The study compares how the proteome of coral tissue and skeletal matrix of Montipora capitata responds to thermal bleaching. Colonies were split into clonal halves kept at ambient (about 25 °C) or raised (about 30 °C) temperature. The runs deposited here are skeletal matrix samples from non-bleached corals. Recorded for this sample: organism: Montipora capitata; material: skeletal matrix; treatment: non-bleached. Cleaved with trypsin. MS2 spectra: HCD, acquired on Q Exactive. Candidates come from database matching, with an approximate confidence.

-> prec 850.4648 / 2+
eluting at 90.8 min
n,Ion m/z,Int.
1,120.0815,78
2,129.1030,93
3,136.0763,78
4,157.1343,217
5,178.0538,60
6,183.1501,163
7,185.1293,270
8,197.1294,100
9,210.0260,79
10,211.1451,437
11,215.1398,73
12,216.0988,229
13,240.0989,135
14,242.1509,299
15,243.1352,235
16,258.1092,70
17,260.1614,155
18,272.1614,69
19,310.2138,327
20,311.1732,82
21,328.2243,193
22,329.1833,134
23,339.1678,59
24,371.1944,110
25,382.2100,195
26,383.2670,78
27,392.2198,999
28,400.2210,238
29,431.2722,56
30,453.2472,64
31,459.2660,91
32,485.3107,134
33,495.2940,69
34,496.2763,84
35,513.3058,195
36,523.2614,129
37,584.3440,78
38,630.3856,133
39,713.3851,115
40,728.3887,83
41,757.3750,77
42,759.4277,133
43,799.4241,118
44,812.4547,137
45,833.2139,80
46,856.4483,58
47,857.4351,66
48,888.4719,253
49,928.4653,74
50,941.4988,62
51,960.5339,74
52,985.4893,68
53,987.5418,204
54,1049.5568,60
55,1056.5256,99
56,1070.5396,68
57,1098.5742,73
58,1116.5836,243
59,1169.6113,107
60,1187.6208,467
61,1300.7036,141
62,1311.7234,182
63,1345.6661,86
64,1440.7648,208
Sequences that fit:
  ALSQLAEVEEKIEQL (near certain)
Monoisotopic mass: 1698.9040 Da
Precursor error: +6.5 ppm
Share of listed intensity explained: 57%
Backbone bonds with an ion: 11 of 14
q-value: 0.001
Neutral mass: 1698.915 Da
Order not shown by the fragments: A1-L2, K11-I12, Q14-L15
Peak labels: 157.1343: a2, 185.1293: b2, 216.0988: SQ internal, 240.0989: EQ-H2O internal, 242.1509: y2-H2O, 243.1352: y2-NH3, 258.1092: EQ internal, 260.1614: y2, 272.1614: b3, 311.1732: LSQ-H2O internal, 329.1833: LSQ internal, 371.1944: y3-H2O, 382.2100: b4-H2O, 400.2210: b4, 485.3107: a5, 495.2940: b5-H2O, 496.2763: b5-NH3, 513.3058: b5, 584.3440: b6, 630.3856: y5, 713.3851: b7, 759.4277: y6, 812.4547: b8, 888.4719: y7, 941.4988: b9, 987.5418: y8, 1070.5396: b10, 1098.5742: y9-H2O, 1116.5836: y9, 1169.6113: y10-H2O, 1187.6208: y10, 1300.7036: y11, 1311.7234: b12, 1440.7648: b13